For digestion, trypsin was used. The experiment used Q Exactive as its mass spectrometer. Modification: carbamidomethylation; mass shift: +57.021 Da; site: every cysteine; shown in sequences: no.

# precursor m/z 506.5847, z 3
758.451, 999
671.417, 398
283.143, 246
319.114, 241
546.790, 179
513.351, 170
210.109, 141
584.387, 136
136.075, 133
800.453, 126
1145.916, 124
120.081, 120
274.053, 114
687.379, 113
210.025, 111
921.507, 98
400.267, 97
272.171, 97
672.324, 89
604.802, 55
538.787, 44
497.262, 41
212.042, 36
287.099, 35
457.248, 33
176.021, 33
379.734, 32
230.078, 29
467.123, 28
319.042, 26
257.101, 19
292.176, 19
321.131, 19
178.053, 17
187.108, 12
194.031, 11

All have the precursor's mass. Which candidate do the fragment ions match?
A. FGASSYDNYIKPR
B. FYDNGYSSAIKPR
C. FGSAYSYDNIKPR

Answer: B
Looking at matched b and y ions, we get 4 for A, 10 for B and 4 for C.

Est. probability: 0.99
Peak assignments: 272.17 [y_2], 400.27 [y_3], 513.35 [y_4], 584.39 [y_5], 671.42 [y_6], 758.45 [y_7], 379.73 [y_7^2], 921.51 [y_8], 546.79 [y_10^2], 672.32 [b_12^2], 283.14 [a_2], 230.08 [DN internal], 287.10 [DNG internal], 120.08 [imm F], 136.08 [imm Y]